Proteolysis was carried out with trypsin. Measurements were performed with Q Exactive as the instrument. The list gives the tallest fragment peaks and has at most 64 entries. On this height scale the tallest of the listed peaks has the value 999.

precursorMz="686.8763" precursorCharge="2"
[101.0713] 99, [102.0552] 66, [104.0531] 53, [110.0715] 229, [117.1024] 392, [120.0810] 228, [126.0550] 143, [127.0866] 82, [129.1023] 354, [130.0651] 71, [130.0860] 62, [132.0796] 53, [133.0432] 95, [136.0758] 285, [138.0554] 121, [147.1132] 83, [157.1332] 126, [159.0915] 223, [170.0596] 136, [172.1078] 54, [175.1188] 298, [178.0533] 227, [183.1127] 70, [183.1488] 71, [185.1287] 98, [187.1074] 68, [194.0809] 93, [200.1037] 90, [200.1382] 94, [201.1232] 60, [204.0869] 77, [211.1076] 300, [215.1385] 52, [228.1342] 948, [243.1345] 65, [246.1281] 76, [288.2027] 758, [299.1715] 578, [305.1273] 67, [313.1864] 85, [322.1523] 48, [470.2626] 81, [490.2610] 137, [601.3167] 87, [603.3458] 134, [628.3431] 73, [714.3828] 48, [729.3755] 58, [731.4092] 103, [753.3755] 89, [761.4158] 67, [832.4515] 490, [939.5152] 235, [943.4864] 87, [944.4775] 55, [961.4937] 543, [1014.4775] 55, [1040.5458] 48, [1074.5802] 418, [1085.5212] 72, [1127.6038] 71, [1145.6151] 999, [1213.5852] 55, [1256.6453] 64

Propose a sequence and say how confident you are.
VQALETQLSDLR
Reliability: 0.99

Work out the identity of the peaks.
| m/z | ion |
|---|---|
| 175.1188 | y1 |
| 288.2027 | y2 |
| 490.2610 | y4 |
| 603.3458 | y5 |
| 731.4092 | y6 |
| 832.4515 | y7 |
| 961.4937 | y8 |
| 1074.5802 | y9 |
| 1145.6151 | y10 |
| 228.1342 | b2 |
| 299.1715 | b3 |
| 714.3828 | y6-NH3 |
| 943.4864 | y8-H2O |
| 1127.6038 | y10-H2O |
| 1256.6453 | y11-NH3 |
| 211.1076 | b2-NH3 |
| 753.3755 | b7-NH3 |
| 200.1382 | a2 |
| 157.1332 | internal AL-CO |
| 172.1078 | internal QA-CO |
| 183.1127 | internal LS-H2O |
| 185.1287 | internal AL |
| 200.1037 | internal QA |
| 201.1232 | internal LS |
| 215.1385 | internal LE-CO |
| 243.1345 | internal LE |
| 313.1864 | internal QAL |
| 101.0713 | immonium Q |
| 102.0552 | immonium E |

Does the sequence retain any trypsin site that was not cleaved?
None present.

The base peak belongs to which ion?
m/z 1145.6151, ion y10, the last 10 residues (ALETQLSDLR), charge 1+.

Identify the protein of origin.
Microtubule-associated protein RP/EB family member 1 (DPMN_155014, A0A9D4J7I1), residues 209 to 220.